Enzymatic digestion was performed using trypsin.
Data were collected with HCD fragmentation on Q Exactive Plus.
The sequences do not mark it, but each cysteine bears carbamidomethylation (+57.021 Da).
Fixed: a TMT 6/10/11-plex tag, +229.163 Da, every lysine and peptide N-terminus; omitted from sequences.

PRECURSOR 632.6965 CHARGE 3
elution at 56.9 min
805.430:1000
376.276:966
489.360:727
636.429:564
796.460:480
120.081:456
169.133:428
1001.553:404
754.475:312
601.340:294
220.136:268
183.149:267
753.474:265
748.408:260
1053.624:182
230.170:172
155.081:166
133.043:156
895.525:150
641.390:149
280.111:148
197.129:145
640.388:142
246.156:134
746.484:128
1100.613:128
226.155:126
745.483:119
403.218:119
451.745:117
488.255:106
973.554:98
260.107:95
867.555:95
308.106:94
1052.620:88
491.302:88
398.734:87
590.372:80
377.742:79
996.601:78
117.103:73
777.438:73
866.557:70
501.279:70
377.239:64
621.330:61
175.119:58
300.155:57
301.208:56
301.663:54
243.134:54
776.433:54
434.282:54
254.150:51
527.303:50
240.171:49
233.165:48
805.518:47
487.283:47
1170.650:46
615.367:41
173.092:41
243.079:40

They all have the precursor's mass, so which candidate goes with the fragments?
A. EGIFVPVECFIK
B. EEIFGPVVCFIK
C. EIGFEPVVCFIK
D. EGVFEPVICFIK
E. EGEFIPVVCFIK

B, sequence EEIFGPVVCFIK. The counts of b and y ions that match are 6 for A, 12 for B, 9 for C, 6 for D and 9 for E.

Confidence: 99%
Marked peaks: 805.43: b5; 376.28: y1; 489.36: y2; 636.43: y3; 796.46: y4; 120.08: immonium F; 169.13: internal-PV-CO; 1001.55: b7; 601.34: b3; 748.41: b4; 230.17: tag ion; 155.08: internal-GP; 133.04: immonium C(cam); 895.53: y5; 280.11: internal-CF-CO; 197.13: internal-PV; 1100.61: b8; 488.26: b2; 973.55: a7; 260.11: internal-VC; 308.11: internal-CF; 398.73: y4^2; 777.44: a5; 243.13: internal-EI; 254.15: internal-GPV